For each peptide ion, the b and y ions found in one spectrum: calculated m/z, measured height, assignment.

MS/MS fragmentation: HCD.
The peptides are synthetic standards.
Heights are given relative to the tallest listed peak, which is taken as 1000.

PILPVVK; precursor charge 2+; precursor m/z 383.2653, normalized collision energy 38
-----
m/z: 147.1128 | height: 479 | assignment: y1;
m/z: 211.1441 | height: 1000 | assignment: b2;
m/z: 246.1812 | height: 491 | assignment: y2;
m/z: 324.2282 | height: 280 | assignment: b3;
m/z: 345.2496 | height: 92 | assignment: y3;
m/z: 421.2809 | height: 147 | assignment: b4;
m/z: 442.3024 | height: 639 | assignment: y4;
m/z: 520.3494 | height: 45 | assignment: b5;
m/z: 555.3865 | height: 139 | assignment: y5;
m/z: 668.4705 | height: 76 | assignment: y6
-----

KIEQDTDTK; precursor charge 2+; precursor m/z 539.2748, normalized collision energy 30
-----
m/z: 147.1128 | height: 172 | assignment: y1;
m/z: 242.1863 | height: 51 | assignment: b2;
m/z: 248.1605 | height: 1000 | assignment: y2;
m/z: 464.2351 | height: 179 | assignment: y4;
m/z: 579.2620 | height: 43 | assignment: y5;
m/z: 614.3144 | height: 131 | assignment: b5;
m/z: 707.3206 | height: 50 | assignment: y6;
m/z: 830.3890 | height: 745 | assignment: b7;
m/z: 836.3632 | height: 714 | assignment: y7;
m/z: 931.4367 | height: 54 | assignment: b8;
m/z: 949.4473 | height: 422 | assignment: y8
-----

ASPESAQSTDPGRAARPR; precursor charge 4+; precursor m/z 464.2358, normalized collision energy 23
-----
m/z: 159.0764 | height: 125 | assignment: b2;
m/z: 175.1190 | height: 21 | assignment: y1;
m/z: 294.1790 | height: 162 | assignment: y8+++;
m/z: 366.2039 | height: 3 | assignment: y10+++;
m/z: 385.1718 | height: 8 | assignment: b4;
m/z: 395.2145 | height: 6 | assignment: y11+++;
m/z: 437.9007 | height: 18 | assignment: y12+++;
m/z: 440.7648 | height: 190 | assignment: y8++;
m/z: 461.5798 | height: 26 | assignment: y13+++;
m/z: 472.2038 | height: 2 | assignment: b5;
m/z: 490.5904 | height: 128 | assignment: y14+++;
m/z: 498.2783 | height: 9 | assignment: y9++;
m/z: 533.6046 | height: 70 | assignment: y15+++;
m/z: 548.8021 | height: 11 | assignment: y10++;
m/z: 560.6080 | height: 30 | assignment: b17+++;
m/z: 565.9556 | height: 1000 | assignment: y16+++;
m/z: 592.3182 | height: 29 | assignment: y11++;
m/z: 594.9662 | height: 36 | assignment: y17+++;
m/z: 656.3475 | height: 17 | assignment: y12++;
m/z: 691.8660 | height: 8 | assignment: y13++;
m/z: 735.3820 | height: 47 | assignment: y14++;
m/z: 799.9033 | height: 7 | assignment: y15++
-----

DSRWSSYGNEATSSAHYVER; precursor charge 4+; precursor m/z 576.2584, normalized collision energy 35
-----
m/z: 175.1190 | height: 1000 | assignment: y1;
m/z: 203.0663 | height: 95 | assignment: b2;
m/z: 304.1616 | height: 164 | assignment: y2;
m/z: 352.1797 | height: 311 | assignment: y5++;
m/z: 359.1674 | height: 164 | assignment: b3;
m/z: 360.1590 | height: 28 | assignment: b6++;
m/z: 387.6983 | height: 76 | assignment: y6++;
m/z: 403.2299 | height: 208 | assignment: y3;
m/z: 431.2143 | height: 198 | assignment: y7++;
m/z: 474.7303 | height: 264 | assignment: y8++;
m/z: 525.2542 | height: 323 | assignment: y9++;
m/z: 545.2466 | height: 44 | assignment: b4;
m/z: 560.7727 | height: 214 | assignment: y10++;
m/z: 566.2933 | height: 455 | assignment: y4;
m/z: 591.7441 | height: 37 | assignment: b10++;
m/z: 632.2787 | height: 91 | assignment: b5;
m/z: 703.3522 | height: 309 | assignment: y5;
m/z: 710.8262 | height: 28 | assignment: y13++;
m/z: 719.3107 | height: 303 | assignment: b6;
m/z: 774.3893 | height: 162 | assignment: y6;
m/z: 861.4213 | height: 204 | assignment: y7;
m/z: 882.3741 | height: 44 | assignment: b7;
m/z: 939.3955 | height: 101 | assignment: b8;
m/z: 948.4534 | height: 191 | assignment: y8;
m/z: 1049.5011 | height: 114 | assignment: y9;
m/z: 1053.4385 | height: 39 | assignment: b9;
m/z: 1120.5382 | height: 26 | assignment: y10
-----

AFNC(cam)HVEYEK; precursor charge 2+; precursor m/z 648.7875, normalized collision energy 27
-----
m/z: 147.1128 | height: 403 | assignment: y1;
m/z: 219.1128 | height: 333 | assignment: b2;
m/z: 276.1554 | height: 189 | assignment: y2;
m/z: 333.1557 | height: 122 | assignment: b3;
m/z: 402.6980 | height: 34 | assignment: y6++;
m/z: 429.6818 | height: 20 | assignment: b7++;
m/z: 439.2187 | height: 340 | assignment: y3;
m/z: 482.7133 | height: 122 | assignment: y7++;
m/z: 493.1864 | height: 59 | assignment: b4;
m/z: 511.2134 | height: 54 | assignment: b8++;
m/z: 539.7347 | height: 1000 | assignment: y8++;
m/z: 568.2613 | height: 328 | assignment: y4;
m/z: 575.7347 | height: 18 | assignment: b9++;
m/z: 613.2690 | height: 560 | assignment: y9++;
m/z: 630.2453 | height: 192 | assignment: b5;
m/z: 667.3297 | height: 281 | assignment: y5;
m/z: 729.3137 | height: 246 | assignment: b6;
m/z: 804.3887 | height: 355 | assignment: y6;
m/z: 858.3563 | height: 301 | assignment: b7;
m/z: 964.4193 | height: 285 | assignment: y7;
m/z: 1021.4196 | height: 161 | assignment: b8;
m/z: 1078.4623 | height: 483 | assignment: y8;
m/z: 1150.4623 | height: 249 | assignment: b9;
m/z: 1225.5306 | height: 15 | assignment: y9
-----